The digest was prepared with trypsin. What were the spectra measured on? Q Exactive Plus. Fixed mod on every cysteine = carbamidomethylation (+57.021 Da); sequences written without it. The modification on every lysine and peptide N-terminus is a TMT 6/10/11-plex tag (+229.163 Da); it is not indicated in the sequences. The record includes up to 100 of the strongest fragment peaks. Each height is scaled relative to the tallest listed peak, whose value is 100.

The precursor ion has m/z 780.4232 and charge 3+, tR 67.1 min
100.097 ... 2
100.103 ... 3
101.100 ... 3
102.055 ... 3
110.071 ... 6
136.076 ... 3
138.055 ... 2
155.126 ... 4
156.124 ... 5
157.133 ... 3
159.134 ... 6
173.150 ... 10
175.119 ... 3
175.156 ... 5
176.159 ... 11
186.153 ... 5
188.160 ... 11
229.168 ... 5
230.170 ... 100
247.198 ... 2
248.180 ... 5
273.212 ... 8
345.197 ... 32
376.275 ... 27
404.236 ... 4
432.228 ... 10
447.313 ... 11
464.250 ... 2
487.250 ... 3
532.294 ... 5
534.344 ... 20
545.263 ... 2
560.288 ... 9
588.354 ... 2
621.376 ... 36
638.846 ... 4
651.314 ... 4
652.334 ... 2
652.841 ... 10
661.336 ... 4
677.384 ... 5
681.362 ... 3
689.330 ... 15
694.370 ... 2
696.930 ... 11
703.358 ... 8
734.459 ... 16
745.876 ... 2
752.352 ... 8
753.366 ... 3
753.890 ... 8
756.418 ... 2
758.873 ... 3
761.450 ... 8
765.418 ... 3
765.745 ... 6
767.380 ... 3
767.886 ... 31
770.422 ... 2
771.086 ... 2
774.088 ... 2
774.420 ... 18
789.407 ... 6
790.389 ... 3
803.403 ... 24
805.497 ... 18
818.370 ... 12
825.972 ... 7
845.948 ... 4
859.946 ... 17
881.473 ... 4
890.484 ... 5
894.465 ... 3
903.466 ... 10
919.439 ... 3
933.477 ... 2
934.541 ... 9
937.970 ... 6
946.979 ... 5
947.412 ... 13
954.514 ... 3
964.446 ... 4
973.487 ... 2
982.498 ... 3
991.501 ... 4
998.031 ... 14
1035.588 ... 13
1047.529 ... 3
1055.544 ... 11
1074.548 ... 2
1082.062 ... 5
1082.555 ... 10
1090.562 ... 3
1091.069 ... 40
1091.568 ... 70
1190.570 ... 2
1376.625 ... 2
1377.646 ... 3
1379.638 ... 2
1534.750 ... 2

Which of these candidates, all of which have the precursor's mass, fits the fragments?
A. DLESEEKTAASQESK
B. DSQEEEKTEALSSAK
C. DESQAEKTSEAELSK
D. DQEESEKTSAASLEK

Option B. Matches among the b and y ions: 5 for A, 29 for B, 6 for C and 12 for D.

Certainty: near certain, 99%
Marked peaks: 102.055: immonium E; 230.170: tag ion; 345.197: b1; 376.275: y1; 404.236: a2; 432.228: b2; 447.313: y2; 532.294: a3; 534.344: y3; 560.288: b3; 588.354: internal EKT; 621.376: y4; 652.841: b7++; 661.336: a4; 689.330: b4; 696.930: y9++; 703.358: b8++; 734.459: y5; 758.873: b9-H2O++; 761.450: y10++; 767.886: b9++; 774.420: prec-H2O+++; 803.403: b10++; 805.497: y6; 818.370: b5; 825.972: y11++; 859.946: b11++; 890.484: y12++; 894.465: b12-H2O++; 903.466: b12++; 934.541: y7; 937.970: b13-H2O++; 946.979: b13++; 947.412: b6; 954.514: y13++; 973.487: b14-H2O++; 982.498: b14++; 998.031: y14++; 1035.588: y8; 1534.750: b9